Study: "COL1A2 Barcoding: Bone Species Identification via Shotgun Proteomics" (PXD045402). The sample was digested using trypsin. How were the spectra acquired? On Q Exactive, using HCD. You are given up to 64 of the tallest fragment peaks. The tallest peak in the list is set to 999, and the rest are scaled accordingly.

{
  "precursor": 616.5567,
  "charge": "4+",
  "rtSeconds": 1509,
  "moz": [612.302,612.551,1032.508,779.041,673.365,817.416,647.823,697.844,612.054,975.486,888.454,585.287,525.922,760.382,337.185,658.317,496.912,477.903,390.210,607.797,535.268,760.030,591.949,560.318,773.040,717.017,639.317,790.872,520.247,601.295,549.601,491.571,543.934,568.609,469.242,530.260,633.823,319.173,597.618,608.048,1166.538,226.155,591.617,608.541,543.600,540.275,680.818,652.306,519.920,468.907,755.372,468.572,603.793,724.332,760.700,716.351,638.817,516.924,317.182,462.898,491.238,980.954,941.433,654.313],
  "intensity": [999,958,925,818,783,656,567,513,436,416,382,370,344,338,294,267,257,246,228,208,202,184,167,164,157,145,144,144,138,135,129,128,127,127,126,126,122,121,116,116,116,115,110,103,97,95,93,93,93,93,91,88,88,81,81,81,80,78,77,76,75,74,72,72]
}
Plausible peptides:
#1 KGEP(+15.99)GAAGAKGEPGAH(+15.99)GAAGSP(+15.99)GLAGSR (20%)
#2 KGEP(+15.99)GAAGAKGEP(+15.99)GAHGAAGSP(+15.99)GLAGSR (15%)
Localization is not certain.
Measured neutral mass: 2462.198 Da
Peak labels (best match): 319.173 y3, 337.185 y7++, 390.210 y4, 525.922 b18+++, 535.268 b12++, 549.601 b19+++, 560.318 y6, 568.609 b20+++, 585.287 y13++, 597.618 b21+++, 603.793 b14-NH3++, 612.054 precursor-H2O++++, 612.302 b14++, 638.817 b15-H2O++, 639.317 b15-NH3++, 647.823 b15++, 654.313 b23+++, 673.365 y7, 697.844 y16++, 717.017 y25+++, 755.372 b9, 760.030 y26+++, 779.041 y27+++, 790.872 y18++, 817.416 y9, 888.454 y10, 980.954 b23++